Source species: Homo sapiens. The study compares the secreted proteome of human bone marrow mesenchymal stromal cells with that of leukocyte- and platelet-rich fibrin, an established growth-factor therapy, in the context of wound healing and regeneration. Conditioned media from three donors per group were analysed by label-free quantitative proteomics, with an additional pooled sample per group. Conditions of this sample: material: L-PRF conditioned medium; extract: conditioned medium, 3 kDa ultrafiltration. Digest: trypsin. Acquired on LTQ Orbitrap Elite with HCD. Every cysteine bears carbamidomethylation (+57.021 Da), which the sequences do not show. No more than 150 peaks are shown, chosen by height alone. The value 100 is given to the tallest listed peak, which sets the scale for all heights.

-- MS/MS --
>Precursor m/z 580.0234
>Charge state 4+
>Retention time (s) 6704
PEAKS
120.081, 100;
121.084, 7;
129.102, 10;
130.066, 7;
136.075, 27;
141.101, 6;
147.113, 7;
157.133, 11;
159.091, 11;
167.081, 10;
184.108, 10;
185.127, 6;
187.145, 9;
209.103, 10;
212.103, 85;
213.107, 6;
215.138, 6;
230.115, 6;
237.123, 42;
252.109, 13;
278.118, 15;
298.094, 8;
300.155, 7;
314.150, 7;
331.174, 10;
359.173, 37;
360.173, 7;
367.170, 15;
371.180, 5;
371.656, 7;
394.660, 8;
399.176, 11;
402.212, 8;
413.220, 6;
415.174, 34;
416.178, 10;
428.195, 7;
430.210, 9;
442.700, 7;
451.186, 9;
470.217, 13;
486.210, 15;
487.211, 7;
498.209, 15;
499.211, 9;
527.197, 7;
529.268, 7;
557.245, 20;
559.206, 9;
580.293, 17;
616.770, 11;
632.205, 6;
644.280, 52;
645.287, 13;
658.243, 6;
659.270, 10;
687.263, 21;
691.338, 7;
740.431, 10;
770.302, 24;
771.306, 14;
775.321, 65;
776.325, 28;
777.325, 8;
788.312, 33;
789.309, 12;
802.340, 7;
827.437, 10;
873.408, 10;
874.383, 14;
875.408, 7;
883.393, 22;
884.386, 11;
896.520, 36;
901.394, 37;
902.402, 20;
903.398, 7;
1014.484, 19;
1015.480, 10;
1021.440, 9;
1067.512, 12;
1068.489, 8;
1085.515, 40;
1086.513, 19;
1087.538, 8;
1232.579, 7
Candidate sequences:
1. GGHFCGATLIAPNFVMSAAHCV 99%
Modifications: only the fixed ones
Elemental formula: C101H153N29O28S3
Taxon: Homo sapiens
Neutral mass: 2316.064 Da
Order not shown by the fragments: G1-H3, G6-A7, P12-F14, C21-V22
Fragment annotation:
- y(2), 278.118
- y(3), 415.174
- y(4), 486.210
- y(5), 557.245
- y(6), 644.280
- y(7), 775.321
- y(8), 874.383
- b(3), 252.109
- b(4), 399.176
- b(5), 559.206
- b(7), 687.263
- b(8), 788.312
- b(8)++, 394.660
- b(9), 901.394
- b(10), 1014.484
- b(11), 1085.515
- b(8)-H2O, 770.302
- b(9)-H2O, 883.393
- b(11)-H2O, 1067.512
- a(4), 371.180
- a(7), 659.270
- internal-IA-CO, 157.133
- internal-PN-CO, 184.108
- internal-IA, 185.127
- internal-TL-CO, 187.145
- internal-AH, 209.103
- internal-PN, 212.103
- internal-TL, 215.138
- internal-GAT, 230.115
- internal-HC, 298.094
- internal-PNF, 359.173
- internal-SAAH, 367.170
- internal-APNF, 430.210
- imm F, 120.081
- imm F iso1, 121.084
- internal-PN iso1, 213.107
- internal-PNF iso1, 360.173
- y(3) iso1, 416.178
- y(4) iso1, 487.211
- y(6) iso1, 645.287
- b(8)-H2O iso1, 771.306
- y(7) iso1, 776.325
- y(7) iso2, 777.325
- b(8) iso1, 789.309
- b(9) iso1, 902.402
- b(9) iso2, 903.398
- b(10) iso1, 1015.480
- b(11) iso1, 1086.513